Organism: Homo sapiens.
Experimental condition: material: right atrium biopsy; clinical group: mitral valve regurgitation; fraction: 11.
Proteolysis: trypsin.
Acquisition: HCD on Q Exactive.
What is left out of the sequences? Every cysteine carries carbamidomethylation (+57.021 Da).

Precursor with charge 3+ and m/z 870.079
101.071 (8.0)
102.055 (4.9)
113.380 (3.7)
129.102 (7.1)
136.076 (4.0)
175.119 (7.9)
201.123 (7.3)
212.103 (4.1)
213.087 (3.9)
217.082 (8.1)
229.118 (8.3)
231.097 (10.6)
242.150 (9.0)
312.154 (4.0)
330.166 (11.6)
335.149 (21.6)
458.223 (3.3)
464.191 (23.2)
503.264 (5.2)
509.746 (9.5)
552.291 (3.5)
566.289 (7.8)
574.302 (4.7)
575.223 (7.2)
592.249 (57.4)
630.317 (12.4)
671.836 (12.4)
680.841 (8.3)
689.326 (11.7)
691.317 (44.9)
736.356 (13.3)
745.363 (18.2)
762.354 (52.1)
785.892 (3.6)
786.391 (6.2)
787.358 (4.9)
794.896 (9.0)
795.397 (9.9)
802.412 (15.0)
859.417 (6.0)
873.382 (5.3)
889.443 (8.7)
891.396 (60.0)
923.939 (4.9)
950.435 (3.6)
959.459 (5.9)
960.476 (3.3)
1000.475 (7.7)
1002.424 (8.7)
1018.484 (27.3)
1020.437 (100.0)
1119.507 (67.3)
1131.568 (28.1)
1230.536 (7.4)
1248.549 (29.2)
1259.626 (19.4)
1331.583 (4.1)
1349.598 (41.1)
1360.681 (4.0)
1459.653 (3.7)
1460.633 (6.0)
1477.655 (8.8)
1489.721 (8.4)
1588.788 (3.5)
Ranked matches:
1. KKMDADLSQ[+0.9840]LQTEVEEAVQECR	0.99
PTMs: deamidation on Q9
Formula: C106H178N30O42S2
Calculated mass: 2607.2156 Da
Order taken from the database: M3-D4
Peak assignments: 101.071 -> Imm-Q, 102.055 -> Imm-E, 129.102 -> b(2)++, 175.119 -> y(1), 201.123 -> internal LS, 213.087 -> internal TE-H2O, 217.082 -> internal SQ[+0.9840], 229.118 -> internal DL, 231.097 -> internal TE, 242.150 -> internal LQ, 312.154 -> internal LSQ[+0.9840]-H2O, 330.166 -> internal LSQ[+0.9840], 335.149 -> y(2), 458.223 -> internal SQ[+0.9840]LQ, 464.191 -> y(3), 503.264 -> b(4), 509.746 -> b(9)++, 566.289 -> b(10)++, 574.302 -> b(5), 575.223 -> y(4)-NH3, 592.249 -> y(4), 630.317 -> b(11)++, 671.836 -> b(12)-H2O++, 680.841 -> b(12)++, 689.326 -> b(6), 691.317 -> y(5), 736.356 -> b(13)-H2O++, 745.363 -> b(13)++, 762.354 -> y(6), 785.892 -> b(14)-H2O++, 786.391 -> b(14)-H2O++ iso1, 787.358 -> y(13)-NH3++, 794.896 -> b(14)++, 795.397 -> b(14)++ iso1, 802.412 -> b(7), 859.417 -> b(15)++, 873.382 -> y(7)-H2O, 889.443 -> b(8), 891.396 -> y(7), 923.939 -> b(16)++, 959.459 -> b(17)++, 1000.475 -> b(9)-H2O, 1002.424 -> y(8)-H2O, 1018.484 -> b(9), 1020.437 -> y(8), 1119.507 -> y(9), 1131.568 -> b(10), 1230.536 -> y(10)-H2O, 1248.549 -> y(10), 1259.626 -> b(11), 1331.583 -> y(11)-H2O, 1349.598 -> y(11), 1360.681 -> b(12), 1459.653 -> y(12)-H2O, 1460.633 -> y(12)-NH3, 1477.655 -> y(12), 1489.721 -> b(13), 1588.788 -> b(14)